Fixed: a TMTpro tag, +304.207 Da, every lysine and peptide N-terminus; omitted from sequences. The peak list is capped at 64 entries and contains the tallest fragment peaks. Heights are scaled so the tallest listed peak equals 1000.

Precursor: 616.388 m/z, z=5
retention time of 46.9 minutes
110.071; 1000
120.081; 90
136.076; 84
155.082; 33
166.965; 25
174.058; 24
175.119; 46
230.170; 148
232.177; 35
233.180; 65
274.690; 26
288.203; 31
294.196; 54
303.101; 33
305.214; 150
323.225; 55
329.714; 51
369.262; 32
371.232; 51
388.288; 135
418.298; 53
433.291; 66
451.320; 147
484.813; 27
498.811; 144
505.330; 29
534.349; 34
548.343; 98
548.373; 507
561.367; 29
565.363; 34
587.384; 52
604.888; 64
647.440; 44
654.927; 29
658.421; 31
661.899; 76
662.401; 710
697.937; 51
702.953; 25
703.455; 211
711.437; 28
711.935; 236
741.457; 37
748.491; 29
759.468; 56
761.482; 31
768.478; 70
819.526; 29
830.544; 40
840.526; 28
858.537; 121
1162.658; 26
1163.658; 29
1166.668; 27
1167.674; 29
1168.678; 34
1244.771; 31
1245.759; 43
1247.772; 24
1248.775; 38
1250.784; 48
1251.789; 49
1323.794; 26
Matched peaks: y1 +K (451.320), y2 +P (548.373), y2²⁺ (274.690), y3 +V (647.440), y4 +T (748.491), y5 +A (819.526), y7²⁺ +GK (654.927), y8²⁺ +P (703.455), b1²⁺ +K (369.262), b2²⁺ +Q (433.291), b3²⁺ +M (498.811), b4²⁺ +V (548.343), b5²⁺ +I (604.888), b6 +D (1323.794), b6²⁺ (662.401), b7²⁺ +V (711.935), b8²⁺ +L (768.478), b8-H2O²⁺ (759.468), PG internal (155.082), GKA internal (561.367), PGK internal (587.384), PGKA internal (658.421), PGKATV internal (858.537), immonium H (110.071), whole tag (305.214)
Match: KQMVIDVLHPGKATVPK (very strong, 99%)
PTMs: only the fixed ones
Calculated mass: 3076.8941 Da
Share of listed intensity explained: 69%
Bond coverage: 15 of 16
Observed mass: 3076.904 Da
Order not fixed by the main ion series: G11-K12

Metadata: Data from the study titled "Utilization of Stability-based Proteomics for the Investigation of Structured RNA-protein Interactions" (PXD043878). The analysed material came from Homo sapiens. Conditions of this sample: strain: LNCaP; material: nuclear lysate. The proteins underwent trypsin digestion. Acquired on Orbitrap Exploris 480 with HCD.